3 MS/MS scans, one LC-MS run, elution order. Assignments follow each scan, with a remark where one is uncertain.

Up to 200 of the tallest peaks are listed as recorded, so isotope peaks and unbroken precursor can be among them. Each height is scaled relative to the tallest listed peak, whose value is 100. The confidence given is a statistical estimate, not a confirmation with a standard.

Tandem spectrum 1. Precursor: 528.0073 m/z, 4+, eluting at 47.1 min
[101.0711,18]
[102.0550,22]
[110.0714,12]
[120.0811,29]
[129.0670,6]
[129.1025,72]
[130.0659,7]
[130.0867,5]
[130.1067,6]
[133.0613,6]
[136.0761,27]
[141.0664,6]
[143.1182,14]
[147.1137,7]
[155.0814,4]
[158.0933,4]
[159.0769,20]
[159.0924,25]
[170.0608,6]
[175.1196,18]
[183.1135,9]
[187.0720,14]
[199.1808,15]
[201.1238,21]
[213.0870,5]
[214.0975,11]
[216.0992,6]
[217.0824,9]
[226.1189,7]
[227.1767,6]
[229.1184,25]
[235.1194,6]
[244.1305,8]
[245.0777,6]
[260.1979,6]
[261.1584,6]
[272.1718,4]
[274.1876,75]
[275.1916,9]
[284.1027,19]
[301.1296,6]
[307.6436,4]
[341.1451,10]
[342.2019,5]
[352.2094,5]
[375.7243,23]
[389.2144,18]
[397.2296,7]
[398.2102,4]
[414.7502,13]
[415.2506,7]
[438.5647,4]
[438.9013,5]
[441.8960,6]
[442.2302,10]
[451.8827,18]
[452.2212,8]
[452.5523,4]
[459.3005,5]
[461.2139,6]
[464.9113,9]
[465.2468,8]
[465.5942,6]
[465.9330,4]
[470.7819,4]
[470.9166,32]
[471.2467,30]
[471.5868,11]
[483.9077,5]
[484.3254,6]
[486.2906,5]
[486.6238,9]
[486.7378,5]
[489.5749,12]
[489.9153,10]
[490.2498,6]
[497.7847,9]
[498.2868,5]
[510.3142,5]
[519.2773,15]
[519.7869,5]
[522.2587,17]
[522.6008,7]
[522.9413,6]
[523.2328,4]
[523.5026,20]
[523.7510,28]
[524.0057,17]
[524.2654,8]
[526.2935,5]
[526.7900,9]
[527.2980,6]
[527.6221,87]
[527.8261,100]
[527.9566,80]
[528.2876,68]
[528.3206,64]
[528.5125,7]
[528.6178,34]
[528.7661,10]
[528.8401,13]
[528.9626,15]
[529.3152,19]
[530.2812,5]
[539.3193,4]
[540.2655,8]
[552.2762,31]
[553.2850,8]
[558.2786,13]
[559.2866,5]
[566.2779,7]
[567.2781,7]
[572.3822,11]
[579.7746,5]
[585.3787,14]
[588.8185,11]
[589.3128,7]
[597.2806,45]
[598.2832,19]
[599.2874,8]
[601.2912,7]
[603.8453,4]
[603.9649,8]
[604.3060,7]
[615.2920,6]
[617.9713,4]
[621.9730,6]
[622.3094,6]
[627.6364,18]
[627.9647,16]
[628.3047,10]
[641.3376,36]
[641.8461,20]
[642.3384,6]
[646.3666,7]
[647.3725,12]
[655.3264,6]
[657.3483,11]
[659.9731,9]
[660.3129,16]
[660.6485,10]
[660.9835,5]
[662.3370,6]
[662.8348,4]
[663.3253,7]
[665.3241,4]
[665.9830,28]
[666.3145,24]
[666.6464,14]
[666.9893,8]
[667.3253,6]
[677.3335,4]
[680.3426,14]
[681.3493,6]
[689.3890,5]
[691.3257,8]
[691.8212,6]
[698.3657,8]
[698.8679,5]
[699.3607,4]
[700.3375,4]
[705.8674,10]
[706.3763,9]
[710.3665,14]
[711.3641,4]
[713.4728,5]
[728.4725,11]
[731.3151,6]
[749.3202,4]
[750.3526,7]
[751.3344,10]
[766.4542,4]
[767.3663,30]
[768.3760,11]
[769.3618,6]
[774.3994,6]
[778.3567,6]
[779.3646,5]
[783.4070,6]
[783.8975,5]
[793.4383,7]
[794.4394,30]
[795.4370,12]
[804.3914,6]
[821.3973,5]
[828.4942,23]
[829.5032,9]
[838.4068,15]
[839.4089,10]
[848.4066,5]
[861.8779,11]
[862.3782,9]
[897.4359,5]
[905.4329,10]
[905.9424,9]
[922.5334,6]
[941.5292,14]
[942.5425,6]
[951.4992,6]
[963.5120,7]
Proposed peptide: IDAN[Deamidated]EEKNKDLASQYDVR
Posterior probability: 75%
Next best: IDANEEKN[Deamidated]KDLASQYDVR (20%)
Labelled peaks for the first candidate:
101.0711,Imm-Q
102.0550,Imm-E
136.0761,Imm-Y
158.0933,y1-17
175.1196,y1
201.1238,a2
229.1184,b2
274.1876,y2
275.1916,y2 13C
389.2144,y3
522.2587,b9^2
522.6008,y13^3
523.5026,parent-18^4
523.7510,parent-17^4
524.0057,parent-17^4 13C
552.2762,y4
579.7746,b10^2
603.9649,y15^3
627.6364,y16^3
662.3370,y5-18
663.3253,b12-17^2
665.9830,y17^3
666.3145,y17^3 13C
666.6464,y17^3 13C2
680.3426,y5
681.3493,y5 13C
710.3665,y12-17^2
750.3526,y6-17
767.3663,y6
768.3760,y6 13C
774.3994,y13-18^2
783.4070,y13^2
838.4068,y7
839.4089,y7 13C
905.4329,y15^2
905.9424,y15^2 13C
951.4992,y8

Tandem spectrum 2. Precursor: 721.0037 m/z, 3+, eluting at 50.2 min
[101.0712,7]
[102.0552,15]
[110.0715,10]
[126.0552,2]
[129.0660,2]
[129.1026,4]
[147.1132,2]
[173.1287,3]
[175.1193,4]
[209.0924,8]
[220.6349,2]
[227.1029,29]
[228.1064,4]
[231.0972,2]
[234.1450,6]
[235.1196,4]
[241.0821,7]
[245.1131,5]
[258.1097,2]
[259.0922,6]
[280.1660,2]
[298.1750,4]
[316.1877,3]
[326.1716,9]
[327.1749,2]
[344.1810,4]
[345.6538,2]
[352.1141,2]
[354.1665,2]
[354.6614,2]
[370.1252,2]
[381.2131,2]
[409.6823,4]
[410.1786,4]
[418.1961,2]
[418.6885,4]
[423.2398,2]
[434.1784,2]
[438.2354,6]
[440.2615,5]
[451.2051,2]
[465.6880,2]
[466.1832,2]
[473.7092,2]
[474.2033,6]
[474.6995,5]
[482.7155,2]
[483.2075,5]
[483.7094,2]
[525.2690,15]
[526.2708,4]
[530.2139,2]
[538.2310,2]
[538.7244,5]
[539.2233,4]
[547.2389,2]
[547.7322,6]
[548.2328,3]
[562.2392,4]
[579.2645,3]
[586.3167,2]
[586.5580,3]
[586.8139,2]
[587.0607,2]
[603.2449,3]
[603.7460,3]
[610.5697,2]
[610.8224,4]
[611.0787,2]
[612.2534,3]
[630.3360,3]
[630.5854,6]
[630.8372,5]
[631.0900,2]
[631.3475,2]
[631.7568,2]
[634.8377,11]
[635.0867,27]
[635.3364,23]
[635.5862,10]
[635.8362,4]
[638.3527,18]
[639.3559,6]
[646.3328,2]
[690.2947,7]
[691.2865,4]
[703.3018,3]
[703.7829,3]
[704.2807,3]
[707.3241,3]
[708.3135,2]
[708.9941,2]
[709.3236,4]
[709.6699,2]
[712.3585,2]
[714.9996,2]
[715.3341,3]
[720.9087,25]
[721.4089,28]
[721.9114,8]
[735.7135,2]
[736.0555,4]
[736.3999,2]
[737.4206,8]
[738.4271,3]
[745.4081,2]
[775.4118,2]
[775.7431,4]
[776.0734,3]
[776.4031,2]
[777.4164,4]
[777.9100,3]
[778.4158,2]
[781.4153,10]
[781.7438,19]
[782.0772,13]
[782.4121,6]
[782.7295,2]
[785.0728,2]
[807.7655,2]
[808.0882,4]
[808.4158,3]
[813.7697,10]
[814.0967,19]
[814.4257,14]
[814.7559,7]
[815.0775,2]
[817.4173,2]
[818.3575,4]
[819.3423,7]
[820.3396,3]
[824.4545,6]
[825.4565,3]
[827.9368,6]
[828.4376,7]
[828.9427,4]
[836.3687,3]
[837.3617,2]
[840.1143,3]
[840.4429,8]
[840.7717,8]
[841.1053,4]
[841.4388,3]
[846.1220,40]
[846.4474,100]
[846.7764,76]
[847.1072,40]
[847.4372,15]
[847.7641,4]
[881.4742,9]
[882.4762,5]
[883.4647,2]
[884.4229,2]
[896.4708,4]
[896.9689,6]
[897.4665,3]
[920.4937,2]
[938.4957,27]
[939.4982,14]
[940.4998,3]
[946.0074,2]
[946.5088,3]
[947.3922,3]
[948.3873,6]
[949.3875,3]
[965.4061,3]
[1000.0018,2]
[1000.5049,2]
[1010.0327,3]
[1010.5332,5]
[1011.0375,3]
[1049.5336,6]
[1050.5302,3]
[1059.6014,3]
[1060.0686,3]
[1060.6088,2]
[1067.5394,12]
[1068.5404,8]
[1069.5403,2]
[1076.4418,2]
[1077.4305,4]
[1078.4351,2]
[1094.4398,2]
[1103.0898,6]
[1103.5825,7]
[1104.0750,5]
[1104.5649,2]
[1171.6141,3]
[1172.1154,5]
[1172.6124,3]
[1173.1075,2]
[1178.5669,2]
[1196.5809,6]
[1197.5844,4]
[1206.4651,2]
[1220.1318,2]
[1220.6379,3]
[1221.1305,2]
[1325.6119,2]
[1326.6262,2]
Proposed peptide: QGQHQQ[Deamidated]QEEEGGSVLSGFSK
Posterior probability: 65%
Next best: QGQHQQQ[Deamidated]EEEGGSVLSGFSK (30%)
Labelled peaks for the first candidate:
101.0712,a1
102.0552,Imm-E
110.0715,Imm-H
129.1026,y1-18
147.1132,y1
234.1450,y2
345.6538,b6-18^2
354.6614,b6^2
381.2131,y3
409.6823,b7-18^2
418.6885,b7^2
434.1784,b4-17
438.2354,y4
451.2051,b4
474.2033,b8-18^2
483.2075,b8^2
483.7094,b8^2 13C
525.2690,y5
526.2708,y5 13C
538.7244,b9-18^2
539.2233,b9-18^2 13C
547.7322,b9^2
548.2328,b9^2 13C
562.2392,b5-17
579.2645,b5
603.2449,b10-18^2
603.7460,b10-18^2 13C
612.2534,b10^2
631.7568,b11-18^2
638.3527,y6
639.3559,y6 13C
690.2947,b6-18
691.2865,b6-17
703.7829,b13-18^2
704.2807,b13-18^2 13C
708.3135,b6
714.9996,parent-18^3
715.3341,parent-18^3 13C
737.4206,y7
738.4271,y7 13C
818.3575,b7-18
819.3423,b7-17
820.3396,b7-17 13C
824.4545,y8
825.4565,y8 13C
836.3687,b7
881.4742,y9
882.4762,y9 13C
920.4937,y10-18
938.4957,y10
939.4982,y10 13C
940.4998,y10 13C2
947.3922,b8-18
948.3873,b8-17
949.3875,b8-17 13C
965.4061,b8
1049.5336,y11-18
1050.5302,y11-18 13C
1067.5394,y11
1068.5404,y11 13C
1069.5403,y11 13C2
1076.4418,b9-18
1077.4305,b9-17
1078.4351,b9-17 13C
1178.5669,y12-18
1196.5809,y12
1197.5844,y12 13C
1206.4651,b10-17

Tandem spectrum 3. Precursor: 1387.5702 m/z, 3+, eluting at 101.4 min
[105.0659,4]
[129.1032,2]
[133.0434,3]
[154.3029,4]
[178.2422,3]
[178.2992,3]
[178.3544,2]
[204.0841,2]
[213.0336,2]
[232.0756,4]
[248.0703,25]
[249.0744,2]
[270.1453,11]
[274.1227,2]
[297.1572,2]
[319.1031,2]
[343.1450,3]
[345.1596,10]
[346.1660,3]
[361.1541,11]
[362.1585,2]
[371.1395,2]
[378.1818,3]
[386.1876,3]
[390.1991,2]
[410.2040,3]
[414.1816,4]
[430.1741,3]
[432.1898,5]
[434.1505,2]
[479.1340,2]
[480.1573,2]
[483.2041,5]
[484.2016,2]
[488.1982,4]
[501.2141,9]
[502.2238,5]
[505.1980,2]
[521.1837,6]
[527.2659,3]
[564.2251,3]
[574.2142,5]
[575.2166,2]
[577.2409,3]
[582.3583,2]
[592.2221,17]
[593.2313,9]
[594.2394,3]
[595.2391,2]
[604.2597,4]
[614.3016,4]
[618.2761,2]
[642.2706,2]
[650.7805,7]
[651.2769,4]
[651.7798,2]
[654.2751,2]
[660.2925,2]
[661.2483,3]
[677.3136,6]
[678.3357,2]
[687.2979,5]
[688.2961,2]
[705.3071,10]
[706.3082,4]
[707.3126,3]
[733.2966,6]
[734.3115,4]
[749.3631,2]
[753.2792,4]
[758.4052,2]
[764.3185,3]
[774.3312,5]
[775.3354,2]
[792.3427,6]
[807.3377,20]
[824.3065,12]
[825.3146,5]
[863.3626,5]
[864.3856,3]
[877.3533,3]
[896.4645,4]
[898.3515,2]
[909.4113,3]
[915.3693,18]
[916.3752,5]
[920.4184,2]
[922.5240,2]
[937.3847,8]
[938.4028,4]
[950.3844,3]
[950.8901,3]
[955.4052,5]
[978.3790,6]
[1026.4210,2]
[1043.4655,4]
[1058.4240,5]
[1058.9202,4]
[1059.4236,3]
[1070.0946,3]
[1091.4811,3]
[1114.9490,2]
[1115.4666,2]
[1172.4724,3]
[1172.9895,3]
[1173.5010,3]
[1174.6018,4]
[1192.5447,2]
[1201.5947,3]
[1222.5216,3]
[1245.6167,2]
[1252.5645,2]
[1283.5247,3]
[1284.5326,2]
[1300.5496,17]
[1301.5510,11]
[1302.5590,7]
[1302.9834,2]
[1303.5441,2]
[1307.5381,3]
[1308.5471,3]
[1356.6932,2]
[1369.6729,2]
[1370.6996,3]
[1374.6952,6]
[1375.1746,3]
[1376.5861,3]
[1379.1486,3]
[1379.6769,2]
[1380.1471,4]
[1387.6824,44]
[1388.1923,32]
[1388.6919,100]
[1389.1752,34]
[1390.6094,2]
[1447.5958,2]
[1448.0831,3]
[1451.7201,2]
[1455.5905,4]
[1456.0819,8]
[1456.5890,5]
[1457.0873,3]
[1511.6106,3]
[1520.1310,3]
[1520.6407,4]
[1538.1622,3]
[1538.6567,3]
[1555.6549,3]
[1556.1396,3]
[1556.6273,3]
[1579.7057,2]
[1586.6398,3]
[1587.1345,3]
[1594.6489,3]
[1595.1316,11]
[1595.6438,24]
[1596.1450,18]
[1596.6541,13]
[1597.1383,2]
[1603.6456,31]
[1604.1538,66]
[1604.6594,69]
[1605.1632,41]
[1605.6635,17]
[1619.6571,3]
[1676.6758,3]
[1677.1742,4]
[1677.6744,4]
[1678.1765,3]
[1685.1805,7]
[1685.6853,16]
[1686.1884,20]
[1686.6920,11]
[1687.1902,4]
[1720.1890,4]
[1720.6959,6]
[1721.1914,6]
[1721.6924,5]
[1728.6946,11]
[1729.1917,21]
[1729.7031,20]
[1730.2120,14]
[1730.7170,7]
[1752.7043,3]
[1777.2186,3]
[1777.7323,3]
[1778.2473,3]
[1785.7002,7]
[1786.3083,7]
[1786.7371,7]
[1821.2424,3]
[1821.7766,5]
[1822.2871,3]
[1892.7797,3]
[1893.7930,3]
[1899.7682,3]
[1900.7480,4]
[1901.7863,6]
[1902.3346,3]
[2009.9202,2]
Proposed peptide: SC[Carbamidomethyl]IC[Carbamidomethyl]ALSYPAQC[Carbamidomethyl]FC[Carbamidomethyl]VDITDFC[Carbamidomethyl]YEPC[Carbamidomethyl]KPS[Dehydrated]EDDKEN
Posterior probability: 15%
Next best: SC[Carbamidomethyl]IC[Carbamidomethyl]ALSYPAQC[Carbamidomethyl]FC[Carbamidomethyl]VDITDFC[Carbamidomethyl]YEPC[Carbamidomethyl]KPSED[Dehydrated]DKEN (10%); SC[Carbamidomethyl]IC[Carbamidomethyl]ALSYPAQC[Carbamidomethyl]FC[Carbamidomethyl]VDITDFC[Carbamidomethyl]YEPC[Carbamidomethyl]KPSE[Dehydrated]DDKEN (5%)
Labelled peaks for the first candidate:
133.0434,Imm-C(cam)
248.0703,b2
249.0744,b2 13C
297.1572,int PAQ
343.1450,b3-18
345.1596,int IC[Carbamidomethyl]A
346.1660,int IC[Carbamidomethyl]A 13C
361.1541,b3
362.1585,b3 13C
386.1876,int PC[Carbamidomethyl]K
390.1991,y3
432.1898,int C[Carbamidomethyl]ALS
434.1505,int C[Carbamidomethyl]IC[Carbamidomethyl]
488.1982,y4-17
521.1837,b4
564.2251,a5
574.2142,b5-18
575.2166,b5-18 13C
592.2221,b5
604.2597,int PAQC[Carbamidomethyl]F
642.2706,y11-17^2
650.7805,y11^2
651.2769,y11^2 13C
651.7798,y11^2 13C2
654.2751,int PS[Dehydrated]EDDK
677.3136,a6
687.2979,b6-18
688.2961,b6-18 13C
705.3071,b6
706.3082,b6 13C
707.3126,b6 13C2
774.3312,b7-18
775.3354,b7-18 13C
792.3427,b7
898.3515,y8-17
915.3693,y8
916.3752,y8 13C
937.3847,b8-18
950.3844,y15^2
950.8901,y15^2 13C
955.4052,b8
1043.4655,y9
1058.4240,y17^2
1058.9202,y17^2 13C
1059.4236,y17^2 13C2
1114.9490,y18^2
1172.4724,y19^2
1283.5247,y11-17
1284.5326,y11-17 13C
1300.5496,y11
1301.5510,y11 13C
1302.5590,y11 13C2
1455.5905,y23^2
1456.0819,y23^2 13C
1456.5890,y23^2 13C2
1457.0873,y23^2 13C3
1594.6489,y26-18^2
1595.1316,y26-17^2
1595.6438,y26-17^2 13C
1596.1450,y26-17^2 13C2
1596.6541,y26-17^2 13C3
1603.6456,y26^2
1604.1538,y26^2 13C
1604.6594,y26^2 13C2
1605.1632,y26^2 13C3
1676.6758,y27-17^2
1677.1742,y27-17^2 13C
1677.6744,y27-17^2 13C2
1678.1765,y27-17^2 13C3
1685.1805,y27^2
1685.6853,y27^2 13C
1686.1884,y27^2 13C2
1686.6920,y27^2 13C3
1720.1890,y28-17^2
1720.6959,y28-17^2 13C
1721.1914,y28-17^2 13C2
1721.6924,y28-17^2 13C3
1728.6946,y28^2
1729.1917,y28^2 13C
1729.7031,y28^2 13C2
1730.2120,y28^2 13C3
1752.7043,y14
1899.7682,y15

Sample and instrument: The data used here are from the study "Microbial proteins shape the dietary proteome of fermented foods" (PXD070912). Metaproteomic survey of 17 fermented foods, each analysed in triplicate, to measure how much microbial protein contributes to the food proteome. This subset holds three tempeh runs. The sample: material: tempeh; extract: SDS lysate, S-Trap tryptic peptides. Enzyme: trypsin. Setup: Orbitrap Exploris 480, HCD.